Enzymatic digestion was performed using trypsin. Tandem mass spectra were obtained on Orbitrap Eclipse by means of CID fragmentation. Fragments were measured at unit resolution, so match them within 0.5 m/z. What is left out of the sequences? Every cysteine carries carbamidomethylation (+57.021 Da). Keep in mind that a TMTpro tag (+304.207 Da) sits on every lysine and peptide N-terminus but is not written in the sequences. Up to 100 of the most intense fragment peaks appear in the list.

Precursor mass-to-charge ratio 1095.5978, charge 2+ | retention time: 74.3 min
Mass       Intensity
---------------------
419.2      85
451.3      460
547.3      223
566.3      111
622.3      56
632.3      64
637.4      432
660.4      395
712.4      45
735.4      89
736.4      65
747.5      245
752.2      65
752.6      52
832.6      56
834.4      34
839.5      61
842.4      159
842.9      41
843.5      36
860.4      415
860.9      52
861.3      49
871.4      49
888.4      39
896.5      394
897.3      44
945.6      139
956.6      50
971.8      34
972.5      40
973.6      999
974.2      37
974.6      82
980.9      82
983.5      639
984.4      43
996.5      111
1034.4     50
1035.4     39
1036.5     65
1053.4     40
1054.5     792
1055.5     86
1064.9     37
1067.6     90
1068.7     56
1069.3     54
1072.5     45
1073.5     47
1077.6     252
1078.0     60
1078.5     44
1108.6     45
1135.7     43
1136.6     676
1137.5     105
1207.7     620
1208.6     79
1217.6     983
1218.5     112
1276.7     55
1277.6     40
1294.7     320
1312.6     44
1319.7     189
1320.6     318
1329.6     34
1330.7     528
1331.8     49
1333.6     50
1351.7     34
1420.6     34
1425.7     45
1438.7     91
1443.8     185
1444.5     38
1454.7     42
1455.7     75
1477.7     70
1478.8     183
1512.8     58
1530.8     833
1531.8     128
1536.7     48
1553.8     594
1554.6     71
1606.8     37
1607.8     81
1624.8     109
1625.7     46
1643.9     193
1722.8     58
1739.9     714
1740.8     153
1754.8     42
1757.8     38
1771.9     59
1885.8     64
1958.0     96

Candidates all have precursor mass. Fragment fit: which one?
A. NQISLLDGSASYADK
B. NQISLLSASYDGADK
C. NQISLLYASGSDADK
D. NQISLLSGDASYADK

C fits best. Matched b and y ions by option: 18 for A, 20 for B, 28 for C and 19 for D.

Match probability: 99%
Peaks accounted for:
- 973.6: b6
- 1217.6: y9
- 1530.8: y12
- 1054.5: y8
- 1739.9: b14
- 1136.6: b7
- 983.5: y7
- 1207.7: b8
- 1553.8: b12
- 1330.7: y10
- 451.3: y1
- 637.4: y3
- 860.4: b5
- 660.4: b3
- 896.5: y6
- 1294.7: b9
- 747.5: b4
- 547.3: b2
- 1643.9: y13
- 1443.8: y11
- 842.4: b5-H2O
- 1740.8: b14 13C
- 945.6: a6
- 1531.8: y12 13C
- 1218.5: y9 13C
- 566.3: y2
- 1624.8: b13
- 1137.5: b7 13C
- 1438.7: b11
- 735.4: y4-NH3
- 1055.5: y8 13C
- 419.2: b1
- 1607.8: b13-NH3
- 1208.6: b8 13C
- 1554.6: b12 13C
- 1036.5: y8-H2O
- 839.5: y5
- 1771.9: y14
- 1722.8: b14-NH3
- 1512.8: y12-H2O
- 832.6: a5
- 1276.7: b9-H2O
- 956.6: b6-NH3
- 1331.8: y10 13C
- 1536.7: b12-NH3
- 1625.7: b13 13C
- 1425.7: y11-H2O
- 897.3: y6 13C
- 1312.6: y10-H2O
- 984.4: y7 13C
- 1754.8: y14-NH3
- 1606.8: b13-H2O
- 1351.7: b10